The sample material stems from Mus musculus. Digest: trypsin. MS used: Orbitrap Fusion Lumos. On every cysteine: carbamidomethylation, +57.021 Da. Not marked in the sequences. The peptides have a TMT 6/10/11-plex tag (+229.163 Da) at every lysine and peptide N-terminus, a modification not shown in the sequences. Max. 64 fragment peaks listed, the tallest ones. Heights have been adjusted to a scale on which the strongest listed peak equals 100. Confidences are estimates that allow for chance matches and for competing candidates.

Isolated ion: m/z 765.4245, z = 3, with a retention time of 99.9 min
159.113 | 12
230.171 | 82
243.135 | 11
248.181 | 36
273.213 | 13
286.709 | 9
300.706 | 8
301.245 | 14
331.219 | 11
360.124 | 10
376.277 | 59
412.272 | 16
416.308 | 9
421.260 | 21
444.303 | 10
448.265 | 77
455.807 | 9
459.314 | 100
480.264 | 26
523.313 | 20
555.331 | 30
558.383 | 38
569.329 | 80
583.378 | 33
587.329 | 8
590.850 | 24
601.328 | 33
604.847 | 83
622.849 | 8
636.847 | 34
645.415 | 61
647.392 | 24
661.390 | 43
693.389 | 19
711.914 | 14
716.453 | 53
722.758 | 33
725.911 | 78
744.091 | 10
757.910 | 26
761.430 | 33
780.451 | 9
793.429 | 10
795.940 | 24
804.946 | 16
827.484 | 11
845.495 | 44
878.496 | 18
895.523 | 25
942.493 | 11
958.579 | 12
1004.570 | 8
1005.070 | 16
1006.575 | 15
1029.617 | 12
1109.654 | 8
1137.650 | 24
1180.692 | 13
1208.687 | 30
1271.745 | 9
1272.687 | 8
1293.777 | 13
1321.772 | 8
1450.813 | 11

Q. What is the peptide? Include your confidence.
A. TIRPM[+15.9949]DIEAIEASVM[+15.9949]K
Estimated probability: 99%
Lower-ranked matches: none

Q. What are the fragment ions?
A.
376.277 y(1)
523.313 y(2)
780.451 y(5)
331.219 b(1)
444.303 b(2)
300.706 b(3)^2
480.264 b(6)^2
601.328 b(8)^2
1272.687 b(9)
636.847 b(9)^2
693.389 b(10)^2
757.910 b(11)^2
793.429 b(12)^2
459.314 y(2)-CH4SO
558.383 y(3)-CH4SO
645.415 y(4)-CH4SO
716.453 y(5)-CH4SO
845.495 y(6)-CH4SO
958.579 y(7)-CH4SO
1004.570 y(7)-H2O
1029.617 y(8)-CH4SO
1271.745 y(10)-CH4SO
583.378 b(3)-NH3
895.523 b(6)-CH4SO
942.493 b(6)-NH3
1137.650 b(8)-CH4SO
1208.687 b(9)-CH4SO
1321.772 b(10)-CH4SO
1450.813 b(11)-CH4SO
416.308 a(2)
744.091 p-CH4SO^3
360.124 int PM[+15.9949]D
230.171 tag ion

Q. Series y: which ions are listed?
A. y1, y2 and y5.

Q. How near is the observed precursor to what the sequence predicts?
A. Theoretical m/z 765.4215; mass error +3.9 ppm.